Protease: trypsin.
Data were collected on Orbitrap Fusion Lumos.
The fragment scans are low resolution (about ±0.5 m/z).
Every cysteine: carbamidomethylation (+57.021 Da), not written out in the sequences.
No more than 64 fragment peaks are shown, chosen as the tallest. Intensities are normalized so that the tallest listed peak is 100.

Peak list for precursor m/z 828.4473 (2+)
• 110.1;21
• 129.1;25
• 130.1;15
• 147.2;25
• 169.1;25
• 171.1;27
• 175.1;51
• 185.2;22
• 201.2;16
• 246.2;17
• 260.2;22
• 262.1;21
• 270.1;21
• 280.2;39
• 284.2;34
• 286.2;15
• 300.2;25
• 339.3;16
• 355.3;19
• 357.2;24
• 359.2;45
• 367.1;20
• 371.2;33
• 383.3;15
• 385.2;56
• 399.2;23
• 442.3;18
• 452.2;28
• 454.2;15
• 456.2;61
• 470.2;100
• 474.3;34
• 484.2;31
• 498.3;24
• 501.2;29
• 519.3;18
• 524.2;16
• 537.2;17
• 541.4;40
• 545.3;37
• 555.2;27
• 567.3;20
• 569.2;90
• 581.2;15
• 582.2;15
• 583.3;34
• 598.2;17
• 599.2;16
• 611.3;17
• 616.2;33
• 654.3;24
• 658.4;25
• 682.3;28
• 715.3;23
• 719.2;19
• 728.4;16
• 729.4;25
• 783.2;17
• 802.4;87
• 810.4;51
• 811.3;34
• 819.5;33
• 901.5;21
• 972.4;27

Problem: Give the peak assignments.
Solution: 147.2 = y1, 246.2 = y2, 519.3 = y5, 802.4 = y8, 901.5 = y9, 972.4 = y10, 728.4 = y15^2+, 201.2 = b2, 470.2 = b5, 129.1 = y1-18, 501.2 = y5-18, 280.2 = b3-18, 452.2 = b5-18, 567.3 = b6-18, 270.1 = a3, 442.3 = a5 or y9-18^2+, 819.5 = p-18^2+

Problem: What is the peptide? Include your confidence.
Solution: LSPATDVAVPADSSVVK (very high)

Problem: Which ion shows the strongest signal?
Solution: At m/z 470.2: b5, corresponding to the first 5 residues (LSPAT), charge 1+.

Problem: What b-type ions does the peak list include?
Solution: b2 and b5.

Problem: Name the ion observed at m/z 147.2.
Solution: For m/z 147.2, the assignment is y1: the last residue (K), charge 1+.